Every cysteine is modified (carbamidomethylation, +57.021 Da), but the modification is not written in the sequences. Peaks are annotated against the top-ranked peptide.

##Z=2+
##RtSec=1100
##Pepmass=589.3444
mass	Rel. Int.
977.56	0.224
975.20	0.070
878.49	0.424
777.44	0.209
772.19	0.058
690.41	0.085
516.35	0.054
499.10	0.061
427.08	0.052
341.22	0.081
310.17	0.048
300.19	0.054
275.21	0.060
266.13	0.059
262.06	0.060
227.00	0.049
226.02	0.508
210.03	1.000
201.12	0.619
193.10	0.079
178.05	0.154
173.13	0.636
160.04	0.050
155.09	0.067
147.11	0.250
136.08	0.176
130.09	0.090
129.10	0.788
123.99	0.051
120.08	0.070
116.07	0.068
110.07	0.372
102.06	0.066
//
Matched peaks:
147.11 y1
275.21 y2
516.35 y5
690.41 y7
777.44 y8
878.49 y9
977.56 y10
201.12 b2
300.19 b3
129.10 y1-H2O
130.09 y1-NH3
173.13 a2
Putative peptide: SLVTSSSGALKK
Estimated probability: 99%
Also possible: none found
Chemical formula: C50H92N14O18
Bonds covered: 7 of 11
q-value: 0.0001
Source protein: Tubulin epsilon chain (TUBE1, Q9UJT0)
Protein positions: 238-249
Species: Homo sapiens
Neutral mass: 1176.674 Da
Order not fixed by the main ion series: S1-L2, G8-L10

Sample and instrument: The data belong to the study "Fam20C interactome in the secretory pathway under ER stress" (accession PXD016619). In terms of species, the sample is from Homo sapiens. Proteolysis was carried out with trypsin. Spectra were acquired by HCD fragmentation; the instrument was Q Exactive.